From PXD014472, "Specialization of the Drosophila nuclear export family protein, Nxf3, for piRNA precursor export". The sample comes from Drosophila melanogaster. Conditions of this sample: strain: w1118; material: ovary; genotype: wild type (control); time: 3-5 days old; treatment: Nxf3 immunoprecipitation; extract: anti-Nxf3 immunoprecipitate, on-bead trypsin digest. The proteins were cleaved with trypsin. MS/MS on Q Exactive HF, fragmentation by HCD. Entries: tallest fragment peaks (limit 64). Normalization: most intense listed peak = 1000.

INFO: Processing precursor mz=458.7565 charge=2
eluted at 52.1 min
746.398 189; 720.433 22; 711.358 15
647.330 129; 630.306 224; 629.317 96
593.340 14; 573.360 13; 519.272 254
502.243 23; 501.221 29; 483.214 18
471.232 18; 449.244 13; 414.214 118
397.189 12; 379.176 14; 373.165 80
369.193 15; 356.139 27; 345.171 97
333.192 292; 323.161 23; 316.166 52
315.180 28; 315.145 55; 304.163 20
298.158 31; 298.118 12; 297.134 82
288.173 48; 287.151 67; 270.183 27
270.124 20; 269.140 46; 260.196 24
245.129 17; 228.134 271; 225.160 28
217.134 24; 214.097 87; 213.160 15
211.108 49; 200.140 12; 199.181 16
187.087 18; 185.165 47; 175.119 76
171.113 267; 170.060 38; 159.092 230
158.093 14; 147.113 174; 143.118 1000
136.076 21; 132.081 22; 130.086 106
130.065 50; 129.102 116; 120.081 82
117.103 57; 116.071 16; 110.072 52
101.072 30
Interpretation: GLVQWWK, very high
Modified residues: none
Calculated mass: 915.4967 Da
Precursor mass error: +1.9 ppm
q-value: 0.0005
From protein: Putative rRNA methyltransferase (dSpb1, Q9VXK5)
Position in protein: 310-316
Species: Drosophila melanogaster
Order not shown by the fragments: G1-L2
Ions assigned:
m/z 101.072: imm. Q
m/z 129.102: y_1-H2O
m/z 130.086: y_1-NH3
m/z 143.118: a_2
m/z 147.113: y_1
m/z 159.092: imm. W
m/z 171.113: b_2
m/z 185.165: int LV-CO
m/z 200.140: int VQ-CO
m/z 213.160: int LV
m/z 228.134: int VQ
m/z 270.183: b_3
m/z 287.151: int QW-CO
m/z 315.145: int QW
m/z 315.180: y_2-H2O
m/z 316.166: y_2-NH3
m/z 333.192: y_2
m/z 345.171: int WW-CO
m/z 373.165: int WW
m/z 414.214: int VQW
m/z 501.221: int QWW
m/z 502.243: y_3-NH3
m/z 519.272: y_3
m/z 629.317: y_4-H2O
m/z 630.306: y_4-NH3
m/z 647.330: y_4
m/z 746.398: y_5